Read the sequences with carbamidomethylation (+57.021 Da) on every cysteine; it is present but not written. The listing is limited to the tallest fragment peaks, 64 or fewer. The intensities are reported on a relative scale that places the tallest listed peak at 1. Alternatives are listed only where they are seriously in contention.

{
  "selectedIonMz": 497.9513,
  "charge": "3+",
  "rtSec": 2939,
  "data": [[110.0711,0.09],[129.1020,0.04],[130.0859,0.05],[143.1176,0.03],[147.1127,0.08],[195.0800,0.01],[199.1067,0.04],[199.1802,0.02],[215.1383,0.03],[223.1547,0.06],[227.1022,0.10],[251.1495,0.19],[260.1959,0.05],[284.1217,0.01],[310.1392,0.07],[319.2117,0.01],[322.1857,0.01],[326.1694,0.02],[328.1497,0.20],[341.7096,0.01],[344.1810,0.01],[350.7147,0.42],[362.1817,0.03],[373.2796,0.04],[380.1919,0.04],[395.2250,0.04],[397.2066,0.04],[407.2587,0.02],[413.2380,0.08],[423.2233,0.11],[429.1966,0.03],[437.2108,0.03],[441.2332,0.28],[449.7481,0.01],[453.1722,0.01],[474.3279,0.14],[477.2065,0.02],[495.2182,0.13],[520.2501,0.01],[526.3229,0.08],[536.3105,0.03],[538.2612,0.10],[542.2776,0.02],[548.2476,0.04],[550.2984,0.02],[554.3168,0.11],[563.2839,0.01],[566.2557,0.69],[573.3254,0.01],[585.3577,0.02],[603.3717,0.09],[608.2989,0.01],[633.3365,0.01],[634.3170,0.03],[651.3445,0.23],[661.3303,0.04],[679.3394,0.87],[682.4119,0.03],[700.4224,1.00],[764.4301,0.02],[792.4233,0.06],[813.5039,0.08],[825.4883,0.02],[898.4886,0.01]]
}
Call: HLEDALLPETLIK (almost certain, 99%)
Modified residues: none
Molecular formula: C68H114N16O21
Monoisotopic mass: 1490.8344 Da
Explained intensity: 90%
Fragment annotation: 110.0711 -> imm(H); 129.1020 -> y1-H2O; 130.0859 -> y1-NH3; 147.1127 -> y1; 199.1067 -> internal PE-CO; 215.1383 -> internal TL; 223.1547 -> a2; 227.1022 -> internal PE; 251.1495 -> b2; 260.1959 -> y2; 310.1392 -> internal PET-H2O; 326.1694 -> internal ETL-H2O; 328.1497 -> internal PET; 341.7096 -> y6-H2O^2+; 344.1810 -> internal ETL; 350.7147 -> y6^2+; 362.1817 -> b3-H2O; 373.2796 -> y3; 380.1919 -> b3; 407.2587 -> y7^2+; 413.2380 -> internal DALL; 429.1966 -> internal LEDA; 441.2332 -> internal LPET; 474.3279 -> y4; 477.2065 -> b4-H2O; 495.2182 -> b4; 538.2612 -> a5; 548.2476 -> b5-H2O; 554.3168 -> internal PETLI; 566.2557 -> b5; 585.3577 -> y5-H2O; 603.3717 -> y5; 651.3445 -> a6; 661.3303 -> b6-H2O; 679.3394 -> b6; 682.4119 -> y6-H2O; 700.4224 -> y6; 764.4301 -> a7; 792.4233 -> b7; 813.5039 -> y7

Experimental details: The technique used to fragment the peptides was HCD. No biological sample was used; the peptides were synthesised.